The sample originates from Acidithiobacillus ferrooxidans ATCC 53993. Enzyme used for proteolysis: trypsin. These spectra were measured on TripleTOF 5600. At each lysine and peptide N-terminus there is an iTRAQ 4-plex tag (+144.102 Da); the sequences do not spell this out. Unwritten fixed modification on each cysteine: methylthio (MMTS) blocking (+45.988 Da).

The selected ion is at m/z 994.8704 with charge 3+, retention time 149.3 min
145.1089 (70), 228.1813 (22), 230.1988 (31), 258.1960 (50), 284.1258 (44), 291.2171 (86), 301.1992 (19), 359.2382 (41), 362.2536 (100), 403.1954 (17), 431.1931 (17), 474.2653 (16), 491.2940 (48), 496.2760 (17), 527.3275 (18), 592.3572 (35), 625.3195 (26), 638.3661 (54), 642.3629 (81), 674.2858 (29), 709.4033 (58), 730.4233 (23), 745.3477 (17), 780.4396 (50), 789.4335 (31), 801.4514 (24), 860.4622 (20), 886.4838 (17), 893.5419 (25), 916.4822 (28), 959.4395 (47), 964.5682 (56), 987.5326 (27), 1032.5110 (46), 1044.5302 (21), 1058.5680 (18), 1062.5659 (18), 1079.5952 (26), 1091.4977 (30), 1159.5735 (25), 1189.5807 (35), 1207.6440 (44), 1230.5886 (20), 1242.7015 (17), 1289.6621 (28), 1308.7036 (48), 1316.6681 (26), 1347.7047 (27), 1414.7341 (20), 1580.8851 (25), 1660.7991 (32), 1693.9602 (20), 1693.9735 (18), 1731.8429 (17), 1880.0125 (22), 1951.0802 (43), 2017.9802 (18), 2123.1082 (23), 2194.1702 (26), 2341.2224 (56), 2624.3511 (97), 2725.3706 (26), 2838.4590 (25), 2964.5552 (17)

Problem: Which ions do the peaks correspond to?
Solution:
m/z 291.2171: y1
m/z 362.2536: y2
m/z 491.2940: y3
m/z 638.3661: y4
m/z 709.4033: y5
m/z 780.4396: y6
m/z 964.5682: y8
m/z 1079.5952: y9
m/z 1207.6440: y11
m/z 1308.7036: y12
m/z 1580.8851: y13
m/z 1693.9735: y14
m/z 1880.0125: y16
m/z 1951.0802: y17
m/z 2123.1082: y19
m/z 2194.1702: y20
m/z 2341.2224: y21
m/z 2624.3511: y24
m/z 2725.3706: y25
m/z 258.1960: b1
m/z 359.2382: b2
m/z 527.3275: b4
m/z 642.3629: b5
m/z 789.4335: b6
m/z 860.4622: b7
m/z 1032.5110: b9
m/z 474.2653: y3-NH3
m/z 1062.5659: y9-NH3
m/z 230.1988: a1
m/z 284.1258: internal-PAD
m/z 431.1931: internal-PADF
m/z 145.1089: intact tag

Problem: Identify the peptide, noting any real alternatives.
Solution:
1. LTPADFAGDAGELKTGADALAAFEAK | near certain, 99%